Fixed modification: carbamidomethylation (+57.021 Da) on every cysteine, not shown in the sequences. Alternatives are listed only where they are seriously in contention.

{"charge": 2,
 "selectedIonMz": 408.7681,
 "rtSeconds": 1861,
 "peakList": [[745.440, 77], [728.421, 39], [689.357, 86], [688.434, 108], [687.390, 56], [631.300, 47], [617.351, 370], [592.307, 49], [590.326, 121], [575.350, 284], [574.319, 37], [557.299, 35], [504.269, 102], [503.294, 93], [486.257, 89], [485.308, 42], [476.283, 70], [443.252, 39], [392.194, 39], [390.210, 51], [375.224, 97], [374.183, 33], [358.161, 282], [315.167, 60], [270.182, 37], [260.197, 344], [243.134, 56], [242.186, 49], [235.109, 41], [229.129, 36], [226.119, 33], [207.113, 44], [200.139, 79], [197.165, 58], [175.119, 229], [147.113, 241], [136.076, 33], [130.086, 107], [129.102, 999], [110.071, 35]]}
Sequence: KIVLTSR
Probability: 0.95
Chemical formula: C36H69N11O10; Theoretical neutral mass: 815.5229 Da; Error: -1.5 ppm; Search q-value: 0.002; Precursor neutral mass: 815.522 Da
Peak annotations: y1 at 175.12, b2 at 242.19, y4 at 476.28, y5 at 575.35, y6 at 688.43

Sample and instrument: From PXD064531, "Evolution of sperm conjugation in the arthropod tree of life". Sample details: organism: Cuerna striata; material: spermatostyles (pooled from several males); extract: SDS-PAGE gel slice, in-gel tryptic digest; fraction: gel slice 2. The protein sample was treated with trypsin for digestion. The peptides were measured on Orbitrap Fusion Lumos.